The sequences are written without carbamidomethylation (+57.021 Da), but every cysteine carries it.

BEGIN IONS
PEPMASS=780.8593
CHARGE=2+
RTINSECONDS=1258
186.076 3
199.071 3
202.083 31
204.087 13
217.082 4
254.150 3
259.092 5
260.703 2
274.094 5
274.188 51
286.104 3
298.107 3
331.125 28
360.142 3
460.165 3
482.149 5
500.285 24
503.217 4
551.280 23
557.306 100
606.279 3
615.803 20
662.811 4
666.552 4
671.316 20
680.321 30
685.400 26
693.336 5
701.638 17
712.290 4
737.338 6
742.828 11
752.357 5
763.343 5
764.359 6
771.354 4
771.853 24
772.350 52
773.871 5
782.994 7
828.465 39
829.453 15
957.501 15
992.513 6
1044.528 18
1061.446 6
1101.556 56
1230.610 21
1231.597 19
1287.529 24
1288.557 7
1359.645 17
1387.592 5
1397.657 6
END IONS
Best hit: SNEEGSEE[Methyl]KGPEVR
Chance of being right: 85%
Other possibilities: another sequence or form [15%]
Monoisotopic mass: 1559.7063 Da; Mass error: -1.5 ppm; Intensity explained: 79%; Bond coverage: 11 of 13; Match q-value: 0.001; Species: Homo sapiens; Precursor neutral mass: 1559.704 Da; Residues the ladder does not order: P11-E12, V13-R14
Fragment matches: 274.188 -> y2, 500.285 -> y4, 557.306 -> y5, 685.400 -> y6, 828.465 -> y7, 957.501 -> y8, 1044.528 -> y9, 1101.556 -> y10, 551.280 -> y10^2+, 1230.610 -> y11, 615.803 -> y11^2+, 1359.645 -> y12, 680.321 -> y12^2+, 737.338 -> y13^2+, 202.083 -> b2, 331.125 -> b3, 460.165 -> b4, 1061.446 -> b10, 1287.529 -> b12, 671.316 -> y12-H2O^2+, 771.853 -> precursor-H2O^2+, 772.350 -> precursor-NH3^2+, 199.071 -> SE-H2O internal, 217.082 -> SE internal, 259.092 -> EE internal, 360.142 -> SEE[Methyl] internal

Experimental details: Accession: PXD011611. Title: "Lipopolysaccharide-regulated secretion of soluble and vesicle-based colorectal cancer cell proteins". Species of origin: Homo sapiens. Recorded for this sample: health: colorectal cancer. The protease here was trypsin. MS2 spectra: HCD, acquired on Q Exactive.